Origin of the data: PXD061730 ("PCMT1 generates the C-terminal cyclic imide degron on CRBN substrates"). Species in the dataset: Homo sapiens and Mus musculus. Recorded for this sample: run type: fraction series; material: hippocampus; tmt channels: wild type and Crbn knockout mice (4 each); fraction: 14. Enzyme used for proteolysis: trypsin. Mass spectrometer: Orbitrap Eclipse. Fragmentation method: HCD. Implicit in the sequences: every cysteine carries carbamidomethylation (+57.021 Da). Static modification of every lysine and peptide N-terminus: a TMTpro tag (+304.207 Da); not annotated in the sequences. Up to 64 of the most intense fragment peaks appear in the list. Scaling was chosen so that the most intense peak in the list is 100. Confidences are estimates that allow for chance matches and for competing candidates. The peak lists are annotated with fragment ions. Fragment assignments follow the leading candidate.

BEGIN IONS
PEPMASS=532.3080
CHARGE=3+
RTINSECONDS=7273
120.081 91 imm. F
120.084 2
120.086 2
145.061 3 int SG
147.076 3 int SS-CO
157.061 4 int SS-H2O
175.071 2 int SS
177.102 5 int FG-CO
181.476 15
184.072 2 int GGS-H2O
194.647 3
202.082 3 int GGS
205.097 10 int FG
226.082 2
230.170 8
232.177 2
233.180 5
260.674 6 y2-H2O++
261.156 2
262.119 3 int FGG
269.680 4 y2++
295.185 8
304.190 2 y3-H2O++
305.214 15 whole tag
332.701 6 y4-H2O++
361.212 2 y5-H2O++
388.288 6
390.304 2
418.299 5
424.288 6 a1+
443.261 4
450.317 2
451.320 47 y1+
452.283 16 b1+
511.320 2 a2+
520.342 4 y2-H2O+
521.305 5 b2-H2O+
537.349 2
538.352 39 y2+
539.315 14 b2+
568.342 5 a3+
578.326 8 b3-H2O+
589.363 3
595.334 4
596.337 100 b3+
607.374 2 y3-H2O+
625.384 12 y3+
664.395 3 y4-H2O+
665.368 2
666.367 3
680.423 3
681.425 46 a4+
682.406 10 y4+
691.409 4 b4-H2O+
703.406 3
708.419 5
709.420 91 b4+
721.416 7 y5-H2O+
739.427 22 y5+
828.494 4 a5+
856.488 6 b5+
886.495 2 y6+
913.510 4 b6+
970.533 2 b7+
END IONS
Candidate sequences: {"FSGLFGGSSK": "almost certain"}
PTMs: only the fixed ones; Calculated monoisotopic mass: 1593.9012 Da; Precursor error: +0.6 ppm; Explained intensity: 87%; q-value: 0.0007; Neutral mass: 1593.902 Da; Order taken from the database: none